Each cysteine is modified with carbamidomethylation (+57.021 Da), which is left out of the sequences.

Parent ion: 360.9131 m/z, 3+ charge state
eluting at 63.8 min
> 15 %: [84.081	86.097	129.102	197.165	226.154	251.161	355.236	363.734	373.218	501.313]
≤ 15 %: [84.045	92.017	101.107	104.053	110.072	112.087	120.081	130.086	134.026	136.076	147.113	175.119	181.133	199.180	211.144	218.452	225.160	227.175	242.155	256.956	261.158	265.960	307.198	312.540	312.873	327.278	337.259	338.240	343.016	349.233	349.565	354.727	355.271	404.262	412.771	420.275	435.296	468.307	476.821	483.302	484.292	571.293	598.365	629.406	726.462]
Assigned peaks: 147.113 y1, 404.262 y3, 501.313 y4, 251.161 y4^2+, 629.406 y5, 726.462 y6, 363.734 y6^2+, 420.275 y7^2+, 476.821 y8^2+, 355.271 b3, 129.102 y1-H2O, 130.086 y1-NH3, 483.302 y4-H2O, 484.292 y4-NH3, 242.155 y4-H2O^2+, 354.727 y6-H2O^2+, 468.307 y8-NH3^2+, 225.160 b2-NH3, 337.259 b3-H2O, 338.240 b3-NH3, 435.296 b4-NH3, 101.107 a1, 327.278 a3, 355.236 prec-NH3^3+, 199.180 int IL-CO, 211.144 int LP, 226.154 int PK, 227.175 int IL, 84.081 imm K-NH3, 86.097 imm L/I, 112.087 imm R-NH3
Best match: KILPKPTRK
Posterior probability: 0.99
Mods: none; Chemical formula: C50H93N15O11; Precursor error: -0.4 ppm; Intensity explained: 85%; Backbone bonds with an ion: 7 of 8; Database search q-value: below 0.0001; Order not shown by the fragments: T7-R8

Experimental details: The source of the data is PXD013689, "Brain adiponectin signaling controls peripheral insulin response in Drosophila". The sample material stems from Drosophila melanogaster. Sample details: material: whole larvae lysate; extract: anti-Myc immunoprecipitation. Cleaved with trypsin. MS instrument: Q Exactive.